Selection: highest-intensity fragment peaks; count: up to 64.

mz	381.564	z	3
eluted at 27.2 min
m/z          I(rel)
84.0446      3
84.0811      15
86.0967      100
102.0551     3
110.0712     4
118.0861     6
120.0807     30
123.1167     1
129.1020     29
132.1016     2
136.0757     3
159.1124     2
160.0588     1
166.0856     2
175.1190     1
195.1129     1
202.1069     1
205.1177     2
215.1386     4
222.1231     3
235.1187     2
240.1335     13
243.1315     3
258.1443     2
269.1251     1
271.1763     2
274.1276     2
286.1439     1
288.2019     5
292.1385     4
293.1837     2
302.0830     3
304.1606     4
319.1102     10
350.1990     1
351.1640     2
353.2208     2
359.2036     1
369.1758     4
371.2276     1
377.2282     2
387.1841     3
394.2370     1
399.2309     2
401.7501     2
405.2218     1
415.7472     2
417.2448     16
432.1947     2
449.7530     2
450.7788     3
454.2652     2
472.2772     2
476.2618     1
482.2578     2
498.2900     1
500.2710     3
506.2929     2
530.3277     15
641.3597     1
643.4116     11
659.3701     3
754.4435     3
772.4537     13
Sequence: IEKELLERL (near certain)
Monoisotopic mass: 1141.6707 Da
Share of listed intensity explained: 62%
Cleavages seen: 7 of 8
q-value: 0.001
Source protein: Protein MAK16 homolog (MAK16, Q9BXY0)
Position in protein: 162-170
Residues the ladder does not order: I1-E2
Annotated peaks: 132.1016 is y1, 288.2019 is y2, 417.2448 is y3, 530.3277 is y4, 643.4116 is y5, 772.4537 is y6, 450.7788 is y7(2+), 243.1315 is b2, 371.2276 is b3, 500.2710 is b4, 506.2929 is b8(2+), 271.1763 is y2-17, 399.2309 is y3-18, 754.4435 is y6-18, 353.2208 is b3-18, 482.2578 is b4-18, 215.1386 is a2, 472.2772 is a4, 240.1335 is int. EK-18, 258.1443 is int. EK, 369.1758 is int. EKE-18, 387.1841 is int. EKE, 84.0446 is imm(E-18), 84.0811 is imm(K-17), 86.0967 is imm(L/I), 102.0551 is imm(E)

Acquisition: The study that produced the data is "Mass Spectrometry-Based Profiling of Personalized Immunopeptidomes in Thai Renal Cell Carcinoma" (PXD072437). This sample is of Homo sapiens origin. Recorded for this sample: material: kidney tumour tissue; clinical group: renal cell carcinoma; extract: HLA class I immunopeptides (W6/32 immunoprecipitation); fraction: 4. There was no protease digestion in this experiment. MS instrument: Q Exactive HF.